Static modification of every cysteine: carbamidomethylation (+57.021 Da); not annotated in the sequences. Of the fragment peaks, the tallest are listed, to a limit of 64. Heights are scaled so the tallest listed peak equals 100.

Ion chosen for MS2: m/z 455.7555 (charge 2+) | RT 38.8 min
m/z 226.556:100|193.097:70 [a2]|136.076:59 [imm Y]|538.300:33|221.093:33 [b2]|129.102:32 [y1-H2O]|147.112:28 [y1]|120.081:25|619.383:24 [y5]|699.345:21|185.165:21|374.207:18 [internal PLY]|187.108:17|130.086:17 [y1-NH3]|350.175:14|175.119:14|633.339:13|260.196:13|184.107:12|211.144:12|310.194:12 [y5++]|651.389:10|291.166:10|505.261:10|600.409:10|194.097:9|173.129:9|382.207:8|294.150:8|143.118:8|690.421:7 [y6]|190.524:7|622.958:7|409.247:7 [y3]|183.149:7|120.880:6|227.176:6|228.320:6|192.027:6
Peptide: GYAPLYVK
ID confidence: very likely
Precursor error: +0.5 ppm | Explained intensity: 42% | Backbone bonds with an ion: 4 of 7 | Order taken from the database: G1-Y2, P4-L5, Y6-V7

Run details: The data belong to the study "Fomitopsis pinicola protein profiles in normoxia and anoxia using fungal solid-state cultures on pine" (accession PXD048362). The biological material was derived from Fomitopsis pinicola. The proteins underwent trypsin digestion. Acquisition instrument: Orbitrap Exploris 480.